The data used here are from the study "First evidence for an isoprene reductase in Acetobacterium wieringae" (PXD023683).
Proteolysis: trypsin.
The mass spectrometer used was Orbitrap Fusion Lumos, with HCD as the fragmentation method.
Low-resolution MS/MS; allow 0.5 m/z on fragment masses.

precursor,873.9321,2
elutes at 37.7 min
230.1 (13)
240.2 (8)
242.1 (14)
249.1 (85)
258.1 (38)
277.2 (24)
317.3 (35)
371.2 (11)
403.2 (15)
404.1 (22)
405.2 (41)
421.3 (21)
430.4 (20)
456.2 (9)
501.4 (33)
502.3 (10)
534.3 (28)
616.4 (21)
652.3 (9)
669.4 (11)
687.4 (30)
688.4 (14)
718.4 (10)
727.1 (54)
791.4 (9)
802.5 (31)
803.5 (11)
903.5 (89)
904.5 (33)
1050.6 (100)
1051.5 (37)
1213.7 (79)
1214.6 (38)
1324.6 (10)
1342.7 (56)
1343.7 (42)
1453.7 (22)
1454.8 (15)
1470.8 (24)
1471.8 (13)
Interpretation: YIQEYFTDADALGIK
Estimated probability: 99%
Next best: none
Mods: none; Molecular formula: C81H119N17O26; Precursor mass error: -0.9 ppm; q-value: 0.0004; Neutral mass: 1745.850 Da
Assignments: 317.3 y3 +GIK | 430.4 y4 +L | 501.4 y5 +A | 616.4 y6 +D | 687.4 y7 +A | 802.5 y8 +D | 903.5 y9 +T | 1050.6 y10 +F | 1213.7 y11 +Y | 1342.7 y12 +E | 1470.8 y13 +Q | 277.2 b2 +YI | 405.2 b3 +Q | 534.3 b4 +E | 1324.6 y12-H2O | 1453.7 y13-NH3 | 727.1 y13-H2O^2 | 249.1 a2 | 669.4 a5 or y7-H2O | 502.3 y5 isotope | 688.4 y7 isotope | 803.5 y8 isotope | 904.5 y9 isotope | 1051.5 y10 isotope | 1214.6 y11 isotope | 1343.7 y12 isotope | 1454.8 y13-NH3 isotope | 1471.8 y13 isotope